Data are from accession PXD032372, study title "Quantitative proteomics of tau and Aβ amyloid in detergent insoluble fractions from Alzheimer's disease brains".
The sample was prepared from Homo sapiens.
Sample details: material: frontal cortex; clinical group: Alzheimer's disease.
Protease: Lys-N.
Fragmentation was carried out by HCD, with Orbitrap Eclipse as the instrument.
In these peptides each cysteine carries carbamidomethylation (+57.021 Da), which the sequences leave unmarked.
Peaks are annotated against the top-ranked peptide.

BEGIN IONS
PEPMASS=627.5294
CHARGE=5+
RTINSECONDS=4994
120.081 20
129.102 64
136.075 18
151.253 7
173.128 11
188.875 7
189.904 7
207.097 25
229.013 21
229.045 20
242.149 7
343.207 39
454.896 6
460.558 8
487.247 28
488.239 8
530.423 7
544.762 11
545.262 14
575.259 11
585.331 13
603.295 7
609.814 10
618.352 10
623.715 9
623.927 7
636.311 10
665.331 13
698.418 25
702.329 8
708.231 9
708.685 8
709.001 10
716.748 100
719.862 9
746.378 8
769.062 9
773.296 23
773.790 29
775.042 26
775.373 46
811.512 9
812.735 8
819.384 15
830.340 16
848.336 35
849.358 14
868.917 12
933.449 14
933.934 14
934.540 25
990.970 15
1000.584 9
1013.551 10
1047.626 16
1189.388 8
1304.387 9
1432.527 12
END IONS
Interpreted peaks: 343.207 y3; 487.247 y8(2+); 544.762 y9(2+); 460.558 y11(3+); 819.384 y13(2+); 868.917 y14(2+); 933.449 y15(2+); 665.331 y16(3+); 775.042 y19(3+); 812.735 y20(3+); 585.331 b5; 698.418 b6; 811.512 b7; 623.927 precursor-18(5+); 120.081 imm. F; 136.075 imm. Y; 545.262 y9(2+)+i; 775.373 y19(3+)+i
Sequence: KLQSQLLSIEKEVEEYKN[Deamidated]FRPDDPAR (confidence 90%)
Elemental formula: C138H221N37O46; Precursor mass error: +0.5 ppm; Matched intensity: 34%; Protein match: Dynamin-1 (DNM1, Q05193); Order not shown by the fragments: K1-Q5, S8-E10, Y16-K17, F19-D23, P24-R26